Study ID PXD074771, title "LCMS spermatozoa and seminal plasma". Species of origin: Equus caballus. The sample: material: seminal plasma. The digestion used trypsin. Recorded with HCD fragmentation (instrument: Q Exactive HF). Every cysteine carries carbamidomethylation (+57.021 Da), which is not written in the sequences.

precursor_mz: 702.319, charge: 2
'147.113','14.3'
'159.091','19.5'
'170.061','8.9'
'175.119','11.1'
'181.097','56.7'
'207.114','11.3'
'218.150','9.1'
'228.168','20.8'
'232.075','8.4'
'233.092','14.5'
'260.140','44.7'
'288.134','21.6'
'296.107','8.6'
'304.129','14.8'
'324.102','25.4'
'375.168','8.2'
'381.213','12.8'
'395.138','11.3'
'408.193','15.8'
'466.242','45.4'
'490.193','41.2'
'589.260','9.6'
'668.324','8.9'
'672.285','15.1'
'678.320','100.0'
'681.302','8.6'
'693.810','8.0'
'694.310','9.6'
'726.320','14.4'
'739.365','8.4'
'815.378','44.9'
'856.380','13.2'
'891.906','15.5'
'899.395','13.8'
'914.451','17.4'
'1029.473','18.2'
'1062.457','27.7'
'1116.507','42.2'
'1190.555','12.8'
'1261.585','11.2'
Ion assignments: 175.119 [y1] | 260.140 [a2] | 288.134 [b2] | 375.168 [b3] | 408.193 [y7(2+)] | 466.242 [y4] | 490.193 [b4] | 589.260 [b5] | 678.320 [y6] | 693.810 [precursor-17(2+)] | 694.310 [precursor-17(2+) M+1] | 726.320 [b6] | 815.378 [y7] | 914.451 [y8] | 1029.473 [y9] | 1116.507 [y10]
Candidate: [+26.0157]-NFSDVHPDYGAR
Probability correct: 0.85
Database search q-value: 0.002; Protein match: Catalase (CAT, F7D854); Position in protein: 517-528; Species: Equus caballus; Stretches of unproven order: N1-F2, P7-D8, Y9-A11